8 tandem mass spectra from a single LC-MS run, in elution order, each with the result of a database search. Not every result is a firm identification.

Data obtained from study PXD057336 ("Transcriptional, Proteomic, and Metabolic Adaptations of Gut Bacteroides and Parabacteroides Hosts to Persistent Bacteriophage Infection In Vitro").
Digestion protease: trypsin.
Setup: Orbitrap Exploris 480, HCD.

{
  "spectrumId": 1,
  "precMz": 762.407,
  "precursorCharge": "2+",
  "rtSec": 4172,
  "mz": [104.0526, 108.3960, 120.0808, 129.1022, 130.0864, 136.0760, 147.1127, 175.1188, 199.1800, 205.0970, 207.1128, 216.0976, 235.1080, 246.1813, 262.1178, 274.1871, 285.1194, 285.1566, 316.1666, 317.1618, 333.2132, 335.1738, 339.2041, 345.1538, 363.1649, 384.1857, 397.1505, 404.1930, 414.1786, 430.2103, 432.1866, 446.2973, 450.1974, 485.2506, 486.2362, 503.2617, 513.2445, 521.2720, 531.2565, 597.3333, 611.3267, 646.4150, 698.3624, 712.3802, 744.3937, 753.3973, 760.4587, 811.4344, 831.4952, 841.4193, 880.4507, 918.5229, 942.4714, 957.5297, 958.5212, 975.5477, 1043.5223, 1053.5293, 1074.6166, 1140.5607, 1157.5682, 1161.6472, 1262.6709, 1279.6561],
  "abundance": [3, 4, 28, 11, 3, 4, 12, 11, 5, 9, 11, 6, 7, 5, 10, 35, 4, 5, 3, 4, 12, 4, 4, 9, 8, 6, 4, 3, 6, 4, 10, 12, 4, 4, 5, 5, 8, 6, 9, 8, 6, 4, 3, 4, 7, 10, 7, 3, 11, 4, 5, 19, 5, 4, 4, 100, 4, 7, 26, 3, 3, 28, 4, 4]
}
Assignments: y1 at 147.1127; y2 at 246.1813; y3 at 333.2132; y4 at 446.2973; y6 at 646.4150; y7 at 760.4587; y8 at 831.4952; y9 at 918.5229; y10 at 975.5477; y11 at 1074.6166; y12 at 1161.6472; b2 at 205.0970; b3 at 262.1178; b4 at 363.1649; b5 at 450.1974; y1-H2O at 129.1022; y1-NH3 at 130.0864; y10-H2O at 957.5297; y10-NH3 at 958.5212; b4-H2O at 345.1538; b5-H2O at 432.1866; b6-H2O at 531.2565; a4 at 335.1738; prec-H2O++ at 753.3973; int GGT at 216.0976; immonium F at 120.0808
Potential peptides: {"FGGTSVGSANSILSVK": "99%"}

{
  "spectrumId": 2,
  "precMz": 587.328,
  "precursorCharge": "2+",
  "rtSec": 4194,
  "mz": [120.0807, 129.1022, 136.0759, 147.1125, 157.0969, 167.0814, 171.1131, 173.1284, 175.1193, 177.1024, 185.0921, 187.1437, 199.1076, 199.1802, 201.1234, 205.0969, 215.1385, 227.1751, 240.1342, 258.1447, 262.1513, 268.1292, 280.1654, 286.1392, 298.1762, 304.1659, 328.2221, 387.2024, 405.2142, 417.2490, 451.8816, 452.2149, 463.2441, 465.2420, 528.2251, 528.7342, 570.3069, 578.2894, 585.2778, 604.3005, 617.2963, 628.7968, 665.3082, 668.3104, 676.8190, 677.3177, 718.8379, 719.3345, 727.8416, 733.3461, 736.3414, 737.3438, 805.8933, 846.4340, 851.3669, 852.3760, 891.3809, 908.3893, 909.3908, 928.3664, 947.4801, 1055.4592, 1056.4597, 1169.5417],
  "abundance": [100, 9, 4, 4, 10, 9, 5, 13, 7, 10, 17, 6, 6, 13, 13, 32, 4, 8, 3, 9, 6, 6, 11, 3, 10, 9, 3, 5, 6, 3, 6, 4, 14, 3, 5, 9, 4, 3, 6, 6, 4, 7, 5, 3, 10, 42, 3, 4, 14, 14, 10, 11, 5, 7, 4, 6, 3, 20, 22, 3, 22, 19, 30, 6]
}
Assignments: y1 at 175.1193; y2 at 262.1513; y5 at 604.3005; y6 at 733.3461; y7 at 846.4340; y8 at 947.4801; b2 at 227.1751; b3 at 328.2221; y8-H2O++ at 465.2420; a2 at 199.1802
Potential peptides: {"LLTIENLDSR": "90%"}
Likely also present: FGVTPSIFGDASDC(cam)RK, charge 3, m/z 586.28; its peaks: y1 at 147.1125; b2 at 205.0969; b3 at 304.1659; b4 at 405.2142; y3 at 463.2441; y5 at 665.3082; y6 at 736.3414; y7 at 851.3669; y8 at 908.3893; y9 at 1055.4592

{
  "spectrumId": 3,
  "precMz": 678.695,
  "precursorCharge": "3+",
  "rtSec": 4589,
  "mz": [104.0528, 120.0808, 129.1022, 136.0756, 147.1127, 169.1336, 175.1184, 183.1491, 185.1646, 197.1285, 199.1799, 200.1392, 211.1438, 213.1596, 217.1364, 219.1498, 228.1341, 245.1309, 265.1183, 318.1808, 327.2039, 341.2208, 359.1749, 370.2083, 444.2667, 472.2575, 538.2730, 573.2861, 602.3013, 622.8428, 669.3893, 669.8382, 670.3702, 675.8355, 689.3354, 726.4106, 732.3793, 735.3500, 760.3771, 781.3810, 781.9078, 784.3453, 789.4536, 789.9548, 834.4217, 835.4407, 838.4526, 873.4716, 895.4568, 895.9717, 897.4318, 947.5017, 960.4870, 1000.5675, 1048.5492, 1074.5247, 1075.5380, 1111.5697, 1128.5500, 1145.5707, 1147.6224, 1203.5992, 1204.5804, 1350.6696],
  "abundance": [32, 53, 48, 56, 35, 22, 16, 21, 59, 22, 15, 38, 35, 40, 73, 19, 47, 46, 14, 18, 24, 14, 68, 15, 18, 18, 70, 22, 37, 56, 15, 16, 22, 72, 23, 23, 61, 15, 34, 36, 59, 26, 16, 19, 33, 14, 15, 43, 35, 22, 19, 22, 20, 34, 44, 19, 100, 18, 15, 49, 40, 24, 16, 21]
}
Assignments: y1 at 147.1127; y8 at 834.4217; y11 at 1075.5380; y11++ at 538.2730; y13 at 1203.5992; y13++ at 602.3013; y14 at 1350.6696; y14++ at 675.8355; y15++ at 732.3793; y16++ at 781.9078; y17++ at 838.4526; b2 at 245.1309; b3 at 359.1749; b4 at 472.2575; y1-H2O at 129.1022; y7-NH3 at 760.3771; y12-H2O at 1128.5500; a2 at 217.1364; a4 at 444.2667; int IV-CO at 185.1646; int LN-CO at 200.1392; int IV at 213.1596; int LN at 228.1341; int IFG at 318.1808; int NIV at 327.2039; int LNI at 341.2208; immonium M at 104.0528; immonium F at 120.0808
Potential peptides: {"MLNIVIFGAPGSGKGTQSEK": "90%"}
Likely also present: LPVTLVDESLGSK, charge 2, m/z 679.38; its peaks: b2 at 211.1438; y7 at 735.3500; y9 at 947.5017; y10 at 1048.5492; y11 at 1147.6224

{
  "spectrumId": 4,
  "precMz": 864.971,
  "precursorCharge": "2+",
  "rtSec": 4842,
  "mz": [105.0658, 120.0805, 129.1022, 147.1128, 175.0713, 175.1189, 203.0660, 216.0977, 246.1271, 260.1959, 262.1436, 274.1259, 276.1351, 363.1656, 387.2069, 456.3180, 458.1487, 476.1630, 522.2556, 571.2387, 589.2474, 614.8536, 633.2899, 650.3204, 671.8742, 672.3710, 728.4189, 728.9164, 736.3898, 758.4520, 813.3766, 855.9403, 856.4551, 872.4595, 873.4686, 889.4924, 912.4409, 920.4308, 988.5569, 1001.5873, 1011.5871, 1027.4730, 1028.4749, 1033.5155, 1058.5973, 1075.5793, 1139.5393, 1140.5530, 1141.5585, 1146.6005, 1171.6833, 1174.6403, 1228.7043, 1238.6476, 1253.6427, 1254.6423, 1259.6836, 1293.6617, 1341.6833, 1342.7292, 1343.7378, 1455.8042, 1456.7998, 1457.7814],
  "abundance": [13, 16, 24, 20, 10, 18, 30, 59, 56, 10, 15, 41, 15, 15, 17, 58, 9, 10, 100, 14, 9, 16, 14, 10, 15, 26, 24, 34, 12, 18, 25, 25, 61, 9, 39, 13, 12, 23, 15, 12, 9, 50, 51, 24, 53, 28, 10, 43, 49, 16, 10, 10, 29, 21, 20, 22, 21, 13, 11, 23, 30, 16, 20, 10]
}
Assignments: y1 at 175.1189; y7 at 758.4520; y8 at 873.4686; y9 at 1001.5873; y10 at 1058.5973; y11 at 1171.6833; y12 at 1228.7043; y12++ at 614.8536; y13 at 1342.7292; y13++ at 671.8742; y14 at 1455.8042; y14++ at 728.4189; b2 at 274.1259; b3 at 387.2069; b8 at 856.4551; a2 at 246.1271; y14++ isotope at 728.9164; y13 isotope at 1343.7378; y14 isotope at 1456.7998
Potential peptides: {"C(cam)ILNGLGKDAAQIISR": "99%"}
Likely also present: SDANSLIDVYQPYDK, charge 2, m/z 864.41; its peaks: y1 at 147.1128; b2 at 203.0660; y4 at 522.2556; y6 at 813.3766; y7 at 912.4409; y8 at 1027.4730; y9 at 1140.5530; y10 at 1253.6427

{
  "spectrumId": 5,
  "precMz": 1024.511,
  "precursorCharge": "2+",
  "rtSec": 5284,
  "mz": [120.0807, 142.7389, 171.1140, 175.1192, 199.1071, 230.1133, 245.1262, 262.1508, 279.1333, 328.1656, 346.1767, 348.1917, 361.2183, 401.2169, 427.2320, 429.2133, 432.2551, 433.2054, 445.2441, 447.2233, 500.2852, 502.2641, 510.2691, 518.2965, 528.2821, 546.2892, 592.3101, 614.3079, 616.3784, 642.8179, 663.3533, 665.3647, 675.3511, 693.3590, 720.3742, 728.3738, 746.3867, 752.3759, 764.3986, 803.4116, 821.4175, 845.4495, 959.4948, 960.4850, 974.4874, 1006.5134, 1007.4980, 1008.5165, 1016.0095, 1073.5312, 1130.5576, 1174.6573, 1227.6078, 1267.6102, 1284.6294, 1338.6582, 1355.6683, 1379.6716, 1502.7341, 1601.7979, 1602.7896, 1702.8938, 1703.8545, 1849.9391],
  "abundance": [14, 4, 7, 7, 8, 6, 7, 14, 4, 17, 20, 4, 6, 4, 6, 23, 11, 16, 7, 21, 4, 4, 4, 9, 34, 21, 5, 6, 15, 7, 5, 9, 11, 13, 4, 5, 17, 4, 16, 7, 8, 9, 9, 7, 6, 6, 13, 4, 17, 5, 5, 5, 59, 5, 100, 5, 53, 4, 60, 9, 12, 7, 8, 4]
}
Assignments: y1 at 175.1192; y2 at 262.1508; y3 at 361.2183; y4 at 432.2551; y6 at 616.3784; y9 at 845.4495; y10 at 959.4948; y11 at 1073.5312; y12 at 1130.5576; y13 at 1227.6078; y13++ at 614.3079; y14 at 1284.6294; y14++ at 642.8179; y15 at 1355.6683; y16 at 1502.7341; y17 at 1601.7979; y19 at 1849.9391; b2 at 199.1071; b3 at 346.1767; b4 at 447.2233; b5 at 546.2892; b6 at 693.3590; b7 at 764.3986; b8 at 821.4175; y2-NH3 at 245.1262; y14-NH3 at 1267.6102; b3-H2O at 328.1656; b4-H2O at 429.2133; b5-H2O at 528.2821; b6-H2O at 675.3511; b7-H2O at 746.3867; b8-H2O at 803.4116; a2 at 171.1140; a5 at 518.2965; a6 at 665.3647; prec-NH3++ at 1016.0095; int FTV at 348.1917; int PFTV at 445.2441; int PFTVF at 592.3101; int PFTVFA at 663.3533; immonium F at 120.0807; y17 isotope at 1602.7896
Potential peptides: {"TPFTVFAGPGNNGGDALAVSR": "99%"}

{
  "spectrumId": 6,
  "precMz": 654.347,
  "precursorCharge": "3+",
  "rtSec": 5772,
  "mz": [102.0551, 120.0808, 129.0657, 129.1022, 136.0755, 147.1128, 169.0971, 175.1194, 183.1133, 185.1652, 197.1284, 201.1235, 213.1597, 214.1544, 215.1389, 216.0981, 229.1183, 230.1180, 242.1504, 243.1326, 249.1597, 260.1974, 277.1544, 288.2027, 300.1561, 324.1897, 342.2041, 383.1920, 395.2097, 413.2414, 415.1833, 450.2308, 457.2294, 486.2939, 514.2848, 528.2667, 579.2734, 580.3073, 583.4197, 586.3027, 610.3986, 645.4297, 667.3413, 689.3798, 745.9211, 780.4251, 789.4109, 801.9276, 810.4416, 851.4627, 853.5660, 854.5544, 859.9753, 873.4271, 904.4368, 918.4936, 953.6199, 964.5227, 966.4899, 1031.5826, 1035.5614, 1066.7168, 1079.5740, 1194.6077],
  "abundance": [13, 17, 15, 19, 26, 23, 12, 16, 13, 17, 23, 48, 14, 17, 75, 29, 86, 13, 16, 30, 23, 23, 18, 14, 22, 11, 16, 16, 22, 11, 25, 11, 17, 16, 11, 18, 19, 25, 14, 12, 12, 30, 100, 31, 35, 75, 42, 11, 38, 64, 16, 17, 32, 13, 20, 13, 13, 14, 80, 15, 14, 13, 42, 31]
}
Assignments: y1 at 175.1194; y4 at 450.2308; y5 at 579.2734; y7 at 789.4109; y7++ at 395.2097; y8 at 904.4368; y11++ at 586.3027; b2 at 215.1389; b5 at 514.2848; b2-H2O at 197.1284; a5 at 486.2939; immonium E at 102.0551; immonium Y at 136.0755
Potential peptides: {"ITELGIYPAVDPLESTSR": "90%"}
Likely also present: LDLDALSYELR, charge 2, m/z 654.34; its peaks: b2 at 229.1183; y2 at 288.2027; b3 at 342.2041; b4 at 457.2294; b5 at 528.2667; y4 at 580.3073; y5 at 667.3413; y6 at 780.4251; y7 at 851.4627; y8 at 966.4899; y9 at 1079.5740; y10 at 1194.6077

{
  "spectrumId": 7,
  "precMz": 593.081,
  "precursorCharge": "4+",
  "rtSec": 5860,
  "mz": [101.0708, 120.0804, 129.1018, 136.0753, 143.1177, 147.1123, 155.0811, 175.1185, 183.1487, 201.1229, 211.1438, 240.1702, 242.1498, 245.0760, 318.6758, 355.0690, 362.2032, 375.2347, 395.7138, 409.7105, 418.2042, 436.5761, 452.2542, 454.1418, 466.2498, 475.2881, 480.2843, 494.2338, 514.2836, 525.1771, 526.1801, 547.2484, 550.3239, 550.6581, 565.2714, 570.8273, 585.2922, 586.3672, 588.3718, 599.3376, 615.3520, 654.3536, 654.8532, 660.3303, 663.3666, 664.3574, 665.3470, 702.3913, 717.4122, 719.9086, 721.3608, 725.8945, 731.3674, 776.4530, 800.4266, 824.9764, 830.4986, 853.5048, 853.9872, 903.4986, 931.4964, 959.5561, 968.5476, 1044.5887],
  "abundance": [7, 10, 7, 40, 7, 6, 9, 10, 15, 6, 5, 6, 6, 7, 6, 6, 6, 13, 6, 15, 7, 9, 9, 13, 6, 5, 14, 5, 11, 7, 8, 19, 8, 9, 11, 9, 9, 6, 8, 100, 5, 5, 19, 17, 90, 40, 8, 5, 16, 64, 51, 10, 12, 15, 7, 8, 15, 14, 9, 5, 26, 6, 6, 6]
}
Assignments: y1 at 175.1185; y3 at 375.2347; y7 at 800.4266; y9++ at 514.2836; y10++ at 570.8273; y11++ at 599.3376; y12++ at 663.3666; y13++ at 719.9086; y14++ at 776.4530; y15++ at 824.9764; y15+++ at 550.3239; b5 at 494.2338; b6 at 565.2714; b8 at 721.3608; b9++ at 409.7105; b10 at 931.4964; b10++ at 466.2498; b11 at 1044.5887; y12-NH3++ at 654.8532; a2 at 143.1177; a10 at 903.4986; int GP at 155.0811; int PI-CO at 183.1487; int LS at 201.1229; int PI at 211.1438; int LQ at 242.1498; immonium Q at 101.0708; y15+++ isotope at 550.6581
Potential peptides: {"LGHADAVGPILQGIARPVNDLSR": "99%"}

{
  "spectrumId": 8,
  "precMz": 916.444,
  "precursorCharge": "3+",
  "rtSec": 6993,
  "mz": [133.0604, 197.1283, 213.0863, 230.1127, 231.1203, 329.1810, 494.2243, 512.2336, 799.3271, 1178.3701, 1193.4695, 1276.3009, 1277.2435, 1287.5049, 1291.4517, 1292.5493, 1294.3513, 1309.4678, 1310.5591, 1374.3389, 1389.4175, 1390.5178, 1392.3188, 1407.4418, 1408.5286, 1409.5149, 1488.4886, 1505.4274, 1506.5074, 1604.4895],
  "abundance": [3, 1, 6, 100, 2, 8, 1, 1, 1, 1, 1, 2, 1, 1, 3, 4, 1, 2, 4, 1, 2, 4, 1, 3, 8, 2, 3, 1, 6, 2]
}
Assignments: b13 at 1292.5493
Potential peptides: {"NM(ox)VTGAAQM(ox)DGAIIVVAATDGPMPQTR": "40%", "NM(ox)VTGAAQMDGAIIVVAATDGPM(ox)PQTR": "10%", "NMVTGAAQM(ox)DGAIIVVAATDGPM(ox)PQTR": "10%"}
Positional isomers that this scan does not fully resolve.